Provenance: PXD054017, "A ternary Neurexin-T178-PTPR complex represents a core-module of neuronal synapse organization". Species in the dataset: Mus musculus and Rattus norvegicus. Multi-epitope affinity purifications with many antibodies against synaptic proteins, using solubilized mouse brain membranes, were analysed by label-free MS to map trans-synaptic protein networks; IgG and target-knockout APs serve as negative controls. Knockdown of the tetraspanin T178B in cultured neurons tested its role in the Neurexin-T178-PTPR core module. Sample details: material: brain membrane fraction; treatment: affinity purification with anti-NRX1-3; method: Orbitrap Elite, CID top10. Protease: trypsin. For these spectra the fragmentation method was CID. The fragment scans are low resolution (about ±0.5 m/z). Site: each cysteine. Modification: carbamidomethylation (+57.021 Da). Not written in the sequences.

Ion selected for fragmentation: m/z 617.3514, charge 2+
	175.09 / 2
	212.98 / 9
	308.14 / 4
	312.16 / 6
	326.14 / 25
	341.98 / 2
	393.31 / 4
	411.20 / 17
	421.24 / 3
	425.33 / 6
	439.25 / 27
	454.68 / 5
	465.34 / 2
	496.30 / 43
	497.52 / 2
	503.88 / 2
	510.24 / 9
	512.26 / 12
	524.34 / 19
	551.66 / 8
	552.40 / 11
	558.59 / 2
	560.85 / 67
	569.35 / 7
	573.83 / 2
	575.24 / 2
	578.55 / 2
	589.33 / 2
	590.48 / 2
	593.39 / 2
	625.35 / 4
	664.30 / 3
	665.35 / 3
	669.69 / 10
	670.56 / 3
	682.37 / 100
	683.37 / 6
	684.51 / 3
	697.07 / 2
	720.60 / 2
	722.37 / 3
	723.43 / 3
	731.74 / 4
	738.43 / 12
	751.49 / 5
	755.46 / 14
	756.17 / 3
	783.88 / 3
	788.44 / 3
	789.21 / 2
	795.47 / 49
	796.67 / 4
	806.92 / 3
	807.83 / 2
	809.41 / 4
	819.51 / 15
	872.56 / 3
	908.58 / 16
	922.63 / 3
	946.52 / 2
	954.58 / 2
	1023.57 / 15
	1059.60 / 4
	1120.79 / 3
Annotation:
175.09  y1 +R
312.16  y2 +H
425.33  y3 +L
496.30  y4 +A
682.37  y6 +AD
795.47  y7 +I
908.58  y8 +L
1023.57  y9 +D
512.26  y9^2
560.85  y10^2 +P
326.14  b3 +LPD
439.25  b4 +L
552.40  b5 +I
738.43  b7 +AD
809.41  b8 +A
922.63  b9 +L
1059.60  b10 +H
593.39  y5-18
664.30  y6-18
665.35  y6-17
308.14  b3-18
421.24  b4-18
411.20  a4
524.34  a5
683.37  y6 iso1
796.67  y7 iso1
Peptide candidates:
#1 LPDLIADALHR (99%)
Calculated monoisotopic mass: 1232.6877 Da; Precursor mass error: +0.4 ppm; Explained intensity: 75%; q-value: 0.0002; Residues the ladder does not order: A6-D7